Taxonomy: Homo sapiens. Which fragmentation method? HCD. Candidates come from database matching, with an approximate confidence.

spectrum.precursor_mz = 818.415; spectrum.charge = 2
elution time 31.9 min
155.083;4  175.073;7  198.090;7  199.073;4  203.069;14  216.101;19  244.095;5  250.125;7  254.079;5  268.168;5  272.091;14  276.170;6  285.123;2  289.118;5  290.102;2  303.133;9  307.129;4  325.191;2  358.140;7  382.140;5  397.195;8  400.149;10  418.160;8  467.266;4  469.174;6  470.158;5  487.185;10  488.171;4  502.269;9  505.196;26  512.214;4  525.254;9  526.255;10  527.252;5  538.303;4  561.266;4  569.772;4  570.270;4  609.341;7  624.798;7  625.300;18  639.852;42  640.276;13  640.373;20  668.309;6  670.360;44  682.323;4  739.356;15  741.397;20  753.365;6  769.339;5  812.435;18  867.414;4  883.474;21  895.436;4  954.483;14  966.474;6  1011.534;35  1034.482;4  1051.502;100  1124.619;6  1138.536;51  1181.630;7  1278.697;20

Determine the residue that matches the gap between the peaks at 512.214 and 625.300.
Subtraction gives 113.086, which matches the residue mass of leucine or isoleucine (L/I) (113.084).

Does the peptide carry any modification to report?
No modifications to list.

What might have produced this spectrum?
GGAGDPGLGAAAAPAPETR - confident, 99%

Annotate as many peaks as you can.
ion	m/z
internal-AGD	244.095
internal-PGL	268.168
y2	276.170
internal-PGLG	325.191
b5	358.140
internal-PGLGAA	467.266
y4	502.269
b7	512.214
b8	625.300
y14^2	639.852
y6	670.360
b9	682.323
y7	741.397
b10	753.365
y8	812.435
y9	883.474
b12	895.436
b13	966.474
y11	1011.534
y12	1124.619
y13	1181.630
y14	1278.697

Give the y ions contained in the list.
y2, y4, y6, y7, y8, y9, y11, y12, y13 and y14.

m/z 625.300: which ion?
Peak m/z 625.300 -> b8: the first 8 residues (GGAGDPGL), charge 1+.

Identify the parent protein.
Ras-related protein Rab-32 (RAB32, Q13637), residues 4 to 22.